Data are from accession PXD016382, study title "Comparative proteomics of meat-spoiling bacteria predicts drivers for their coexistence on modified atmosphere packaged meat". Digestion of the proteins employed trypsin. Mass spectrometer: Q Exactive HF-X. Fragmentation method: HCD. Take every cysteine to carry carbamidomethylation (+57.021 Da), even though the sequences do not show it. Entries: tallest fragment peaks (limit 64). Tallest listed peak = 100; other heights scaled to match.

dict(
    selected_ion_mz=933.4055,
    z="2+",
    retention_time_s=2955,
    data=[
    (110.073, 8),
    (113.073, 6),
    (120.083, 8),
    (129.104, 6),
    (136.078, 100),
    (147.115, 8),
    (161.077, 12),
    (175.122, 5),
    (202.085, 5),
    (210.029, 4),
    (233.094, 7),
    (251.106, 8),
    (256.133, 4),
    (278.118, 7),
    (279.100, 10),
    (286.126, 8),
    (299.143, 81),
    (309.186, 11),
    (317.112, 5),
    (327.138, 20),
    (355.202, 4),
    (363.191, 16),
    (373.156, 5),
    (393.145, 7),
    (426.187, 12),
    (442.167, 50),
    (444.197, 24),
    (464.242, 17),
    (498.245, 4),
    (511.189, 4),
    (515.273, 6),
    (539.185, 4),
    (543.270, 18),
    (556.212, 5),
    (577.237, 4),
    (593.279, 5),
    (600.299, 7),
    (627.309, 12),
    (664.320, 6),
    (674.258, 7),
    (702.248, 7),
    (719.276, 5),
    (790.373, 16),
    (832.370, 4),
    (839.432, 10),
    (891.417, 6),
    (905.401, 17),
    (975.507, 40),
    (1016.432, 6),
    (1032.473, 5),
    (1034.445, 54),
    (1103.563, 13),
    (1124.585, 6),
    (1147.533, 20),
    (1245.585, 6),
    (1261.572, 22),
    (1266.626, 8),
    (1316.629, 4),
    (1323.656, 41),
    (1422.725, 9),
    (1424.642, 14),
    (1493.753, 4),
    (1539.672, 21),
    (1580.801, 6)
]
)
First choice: YYDYNIEDYYTSEK, probability 99%
Modified residues: none | Chemical formula: C86H112N16O31 | Error: +15.3 ppm | Cleavages seen: 11 of 13 | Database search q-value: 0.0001 | Protein match: ABC transporter permease (BTBSAS_50134, A0A1D2LMK8) | Measured neutral mass: 1864.796 Da | Stretches of unproven order: S12-E13
Fragment assignments: y1-H2O (129.10); Imm-Y (136.08); y1 (147.12); int(YD-CO) (251.11); int(YN) (278.12); int(YD) (279.10); a2 (299.14); b2 (327.14); y3 (363.19); int(DYN) (393.15); b3 (442.17); y7-H2O++ (444.20); y4 (464.24); int(YDYN) (556.21); y5 (627.31); b5-NH3 (702.25); b5 (719.28); y6 (790.37); b6 (832.37); y7 (905.40); y8-H2O (1016.43); y8 (1034.45); y9 (1147.53); y10 (1261.57); y11 (1424.64); y12 (1539.67)